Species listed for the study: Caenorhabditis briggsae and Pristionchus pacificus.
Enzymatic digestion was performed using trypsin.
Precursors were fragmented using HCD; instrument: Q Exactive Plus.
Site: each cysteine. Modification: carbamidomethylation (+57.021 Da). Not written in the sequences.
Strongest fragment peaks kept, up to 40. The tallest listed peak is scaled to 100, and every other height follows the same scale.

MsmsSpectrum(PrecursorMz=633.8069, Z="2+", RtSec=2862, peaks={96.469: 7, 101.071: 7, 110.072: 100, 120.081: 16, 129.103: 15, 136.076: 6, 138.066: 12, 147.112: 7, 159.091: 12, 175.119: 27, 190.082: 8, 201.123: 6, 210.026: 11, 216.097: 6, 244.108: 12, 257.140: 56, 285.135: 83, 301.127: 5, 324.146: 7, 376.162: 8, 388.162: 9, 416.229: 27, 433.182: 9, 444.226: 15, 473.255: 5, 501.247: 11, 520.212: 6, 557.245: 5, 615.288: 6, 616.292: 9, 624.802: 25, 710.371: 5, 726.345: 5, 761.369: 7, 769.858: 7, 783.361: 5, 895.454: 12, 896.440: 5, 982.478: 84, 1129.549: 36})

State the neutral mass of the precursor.
M = (m/z − 1.00728) × 2 = 1265.599 Da.

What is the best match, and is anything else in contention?
HFSGQYCLVR
Confidence: 99%
Runners-up: nothing close

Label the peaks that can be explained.
y1: 175.119
y5: 710.371
y7: 895.454
y8: 982.478
y9: 1129.549
b2: 285.135
b5: 557.245
a2: 257.140
precursor-H2O^2: 624.802
immonium Q: 101.071
immonium H: 110.072
immonium F: 120.081
immonium Y: 136.076

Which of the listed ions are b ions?
b2 and b5.

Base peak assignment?
m/z 110.072 is immonium H: the immonium ion of histidine.

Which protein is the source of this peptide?
Ndg-4 (WBGene00278562, A0A2A6B4A1, Pristionchus pacificus), residues 143 to 152.